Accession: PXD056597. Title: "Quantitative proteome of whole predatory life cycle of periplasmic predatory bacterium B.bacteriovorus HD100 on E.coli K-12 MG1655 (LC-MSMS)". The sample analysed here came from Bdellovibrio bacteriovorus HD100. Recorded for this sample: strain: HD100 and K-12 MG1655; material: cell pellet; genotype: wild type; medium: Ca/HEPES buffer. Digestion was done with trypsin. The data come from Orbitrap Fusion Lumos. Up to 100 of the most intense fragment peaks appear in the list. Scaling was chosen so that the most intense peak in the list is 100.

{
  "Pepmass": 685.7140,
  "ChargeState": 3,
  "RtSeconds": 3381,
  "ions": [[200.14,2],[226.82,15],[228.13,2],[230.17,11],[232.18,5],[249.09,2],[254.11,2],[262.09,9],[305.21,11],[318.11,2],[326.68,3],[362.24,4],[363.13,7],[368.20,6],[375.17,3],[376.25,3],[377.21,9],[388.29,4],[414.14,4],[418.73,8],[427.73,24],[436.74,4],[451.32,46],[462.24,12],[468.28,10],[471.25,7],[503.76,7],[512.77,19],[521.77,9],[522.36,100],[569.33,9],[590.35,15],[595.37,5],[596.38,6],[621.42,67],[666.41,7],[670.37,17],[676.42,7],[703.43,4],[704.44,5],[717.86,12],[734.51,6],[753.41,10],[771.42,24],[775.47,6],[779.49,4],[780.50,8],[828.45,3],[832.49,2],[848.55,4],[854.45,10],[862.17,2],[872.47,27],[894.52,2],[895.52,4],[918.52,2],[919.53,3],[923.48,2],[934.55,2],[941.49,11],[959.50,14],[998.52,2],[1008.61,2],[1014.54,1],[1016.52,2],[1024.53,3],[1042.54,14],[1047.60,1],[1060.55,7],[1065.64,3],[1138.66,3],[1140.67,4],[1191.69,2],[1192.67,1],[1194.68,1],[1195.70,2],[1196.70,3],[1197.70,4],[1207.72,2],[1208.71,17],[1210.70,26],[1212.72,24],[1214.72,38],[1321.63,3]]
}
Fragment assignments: 451.32 [y1], 522.36 [y2], 621.42 [y3], 734.51 [y4], 848.55 [y5], 468.28 [b1], 569.33 [b2], 670.37 [b3], 771.42 [b4], 872.47 [b5], 959.50 [b6], 1060.55 [b7], 1321.63 [b9], 753.41 [b4-H2O], 854.45 [b5-H2O], 941.49 [b6-H2O], 1042.54 [b7-H2O], 200.14 [internal NL-CO], 228.13 [internal NL], 249.09 [internal TM(ox)], 262.09 [internal M(ox)N], 363.13 [internal TM(ox)N], 375.17 [internal M(ox)NL], 305.21 [intact tag]
Shortlist:
* (tmtpro)-YTTTTSTM(ox)NLVAK(tmtpro) (very strong)
Elemental formula: C77[13C]14H153N17[15N]4O29S; Theoretical neutral mass: 2054.1215 Da; Error: -0.6 ppm; Explained intensity: 51%; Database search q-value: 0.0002; Organism: Bdellovibrio bacteriovorus; Observed mass: 2054.120 Da
Likely interfering peptide: (tmtpro)-GIDIAGSK(tmtpro) [z=2] - 590.35 [b3], 595.37 [y3], 666.41 [y4], 703.43 [b4], 779.49 [y5], 894.52 [y6], 918.52 [b7]